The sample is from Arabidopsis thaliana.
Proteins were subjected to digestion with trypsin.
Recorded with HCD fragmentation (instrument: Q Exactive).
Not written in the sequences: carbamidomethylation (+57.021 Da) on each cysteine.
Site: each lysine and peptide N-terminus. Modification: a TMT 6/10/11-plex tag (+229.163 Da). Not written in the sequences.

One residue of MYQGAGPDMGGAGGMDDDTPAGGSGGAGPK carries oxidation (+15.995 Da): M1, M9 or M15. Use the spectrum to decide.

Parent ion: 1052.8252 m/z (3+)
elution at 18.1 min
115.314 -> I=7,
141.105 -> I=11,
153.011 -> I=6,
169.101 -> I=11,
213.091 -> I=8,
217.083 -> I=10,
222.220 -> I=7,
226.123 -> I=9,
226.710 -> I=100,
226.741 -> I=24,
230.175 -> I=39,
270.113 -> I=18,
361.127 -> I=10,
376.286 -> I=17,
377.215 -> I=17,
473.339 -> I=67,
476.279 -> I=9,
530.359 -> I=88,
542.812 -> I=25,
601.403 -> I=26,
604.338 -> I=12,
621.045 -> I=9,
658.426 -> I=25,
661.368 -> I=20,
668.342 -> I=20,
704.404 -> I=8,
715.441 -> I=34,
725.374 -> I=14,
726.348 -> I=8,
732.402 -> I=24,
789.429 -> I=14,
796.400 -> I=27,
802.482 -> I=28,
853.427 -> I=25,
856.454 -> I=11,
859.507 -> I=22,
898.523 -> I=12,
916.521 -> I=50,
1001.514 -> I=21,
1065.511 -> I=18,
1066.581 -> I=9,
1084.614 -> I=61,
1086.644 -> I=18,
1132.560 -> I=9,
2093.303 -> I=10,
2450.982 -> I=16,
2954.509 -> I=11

A fit to b3 at 668.342, b5 at 796.400 and b6 at 853.427 is obtained with M1 and not with M9. Supporting ion data: b3 at 668.342, b5 at 796.400 and b6 at 853.427. Fit: M1, not M15. The site of modification is M1; the peptide is M(ox)YQGAGPDMGGAGGMDDDTPAGGSGGAGPK.

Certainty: 0.99
Fragment annotation: 141.105 int PA-CO, 169.101 int PA, 213.091 int PD, 217.083 int DT, 226.123 int AGP, 230.175 cleaved tag, 270.113 int GPD, 361.127 int DMGG, 376.286 y1, 377.215 b1, 473.339 y2, 476.279 b2-CH4SO, 530.359 y3, 542.812 y11^2, 601.403 y4, 604.338 b3-CH4SO, 658.426 y5, 661.368 b4-CH4SO, 668.342 b3, 715.441 y6, 725.374 b4, 732.402 b5-CH4SO, 789.429 b6-CH4SO, 796.400 b5, 802.482 y7, 853.427 b6, 859.507 y8, 898.523 y9-H2O, 916.521 y9, 1001.514 b8-CH4SO, 1065.511 b8, 1084.614 y11, 1132.560 b9-CH4SO